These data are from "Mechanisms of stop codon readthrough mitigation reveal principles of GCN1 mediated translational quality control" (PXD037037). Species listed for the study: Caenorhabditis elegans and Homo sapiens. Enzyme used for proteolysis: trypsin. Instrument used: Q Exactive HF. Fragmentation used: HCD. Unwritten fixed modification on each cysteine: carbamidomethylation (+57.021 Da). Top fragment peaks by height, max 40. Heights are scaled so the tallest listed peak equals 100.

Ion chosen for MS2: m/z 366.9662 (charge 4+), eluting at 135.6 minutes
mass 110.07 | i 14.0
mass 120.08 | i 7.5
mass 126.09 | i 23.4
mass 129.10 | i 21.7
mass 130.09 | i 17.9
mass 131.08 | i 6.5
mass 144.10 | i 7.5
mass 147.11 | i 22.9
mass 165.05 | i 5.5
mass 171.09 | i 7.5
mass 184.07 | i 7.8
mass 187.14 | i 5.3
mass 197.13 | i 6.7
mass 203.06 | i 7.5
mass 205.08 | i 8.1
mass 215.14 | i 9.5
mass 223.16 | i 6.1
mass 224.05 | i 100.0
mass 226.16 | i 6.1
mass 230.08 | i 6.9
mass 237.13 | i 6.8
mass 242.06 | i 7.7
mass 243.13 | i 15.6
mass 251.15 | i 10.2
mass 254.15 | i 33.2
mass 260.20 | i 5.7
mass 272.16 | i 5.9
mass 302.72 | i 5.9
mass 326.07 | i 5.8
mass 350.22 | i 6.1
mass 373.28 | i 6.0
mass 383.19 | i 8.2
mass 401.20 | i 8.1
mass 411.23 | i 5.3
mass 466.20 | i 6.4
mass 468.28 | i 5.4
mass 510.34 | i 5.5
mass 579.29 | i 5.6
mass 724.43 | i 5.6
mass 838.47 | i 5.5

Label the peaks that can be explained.
110.07 = immonium H, 129.10 = y1-H2O+, 130.09 = y1-NH3+, 131.08 = a2+, 147.11 = y1+, 187.14 = y3++, 254.15 = b3-H2O+, 260.20 = y2+, 272.16 = b3+, 350.22 = int. VHL, 373.28 = y3+, 383.19 = b4-H2O+, 401.20 = b4+, 411.23 = y7-NH3++, 466.20 = int. NDVH, 510.34 = y4+, 724.43 = y6+, 838.47 = y7+

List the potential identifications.
GTIEILNDVHLIK - firm, 99%

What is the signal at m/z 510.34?
m/z 510.34 = y4+; the last 4 residues (HLIK), charge 1+.

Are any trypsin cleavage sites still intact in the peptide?
It has none.

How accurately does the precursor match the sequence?
+0.6 ppm, based on a calculated m/z of 366.9660.